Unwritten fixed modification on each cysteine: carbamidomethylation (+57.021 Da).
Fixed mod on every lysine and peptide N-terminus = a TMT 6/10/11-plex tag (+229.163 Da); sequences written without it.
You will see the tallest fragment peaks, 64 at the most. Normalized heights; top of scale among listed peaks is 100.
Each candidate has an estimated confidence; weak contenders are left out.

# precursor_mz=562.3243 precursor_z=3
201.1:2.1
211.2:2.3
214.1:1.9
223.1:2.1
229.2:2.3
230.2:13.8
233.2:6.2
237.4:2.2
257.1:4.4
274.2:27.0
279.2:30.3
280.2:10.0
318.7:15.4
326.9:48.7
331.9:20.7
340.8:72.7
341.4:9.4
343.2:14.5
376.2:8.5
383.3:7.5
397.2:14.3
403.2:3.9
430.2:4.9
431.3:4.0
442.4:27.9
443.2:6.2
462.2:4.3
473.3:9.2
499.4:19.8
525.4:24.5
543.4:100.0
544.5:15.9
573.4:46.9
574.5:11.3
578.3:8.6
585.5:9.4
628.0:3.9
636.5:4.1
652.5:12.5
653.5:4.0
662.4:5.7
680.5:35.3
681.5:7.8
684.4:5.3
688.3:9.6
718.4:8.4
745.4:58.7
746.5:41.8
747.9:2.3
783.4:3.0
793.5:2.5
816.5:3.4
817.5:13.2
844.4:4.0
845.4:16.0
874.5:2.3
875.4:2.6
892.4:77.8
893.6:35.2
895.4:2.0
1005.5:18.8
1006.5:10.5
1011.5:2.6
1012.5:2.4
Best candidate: LVTHLFGDGLEVR (high, 99%)
Modifications: only the fixed ones
Calculated monoisotopic mass: 1683.9511 Da
Error: -0.0 ppm
Explained intensity: 67%
Order taken from the database: V12-R13
Ions assigned:
mz,ion
274.2,y2
340.8,b4++
343.2,b1
397.2,b5++
403.2,y3
442.4,b2
443.2,b2 isotope
499.4,b7++
525.4,b3-H2O
543.4,b3
544.5,b3 isotope
573.4,y5
574.5,y5 isotope
585.5,b9++
652.5,a4
662.4,b4-H2O
680.5,b4
681.5,b4 isotope
688.3,y6
745.4,y7
793.5,b5
874.5,y8-H2O
875.4,y8-NH3
892.4,y8
893.6,y8 isotope
1005.5,y9
1006.5,y9 isotope

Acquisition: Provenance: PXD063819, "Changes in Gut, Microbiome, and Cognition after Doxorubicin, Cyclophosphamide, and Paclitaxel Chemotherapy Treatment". Taxon: Mus musculus. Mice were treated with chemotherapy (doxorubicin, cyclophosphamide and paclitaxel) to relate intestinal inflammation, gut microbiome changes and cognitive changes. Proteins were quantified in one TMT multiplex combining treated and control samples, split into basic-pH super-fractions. Proteins were subjected to digestion with trypsin. Spectra were acquired on Orbitrap Eclipse. Expect fragment mass errors of up to 0.5 m/z.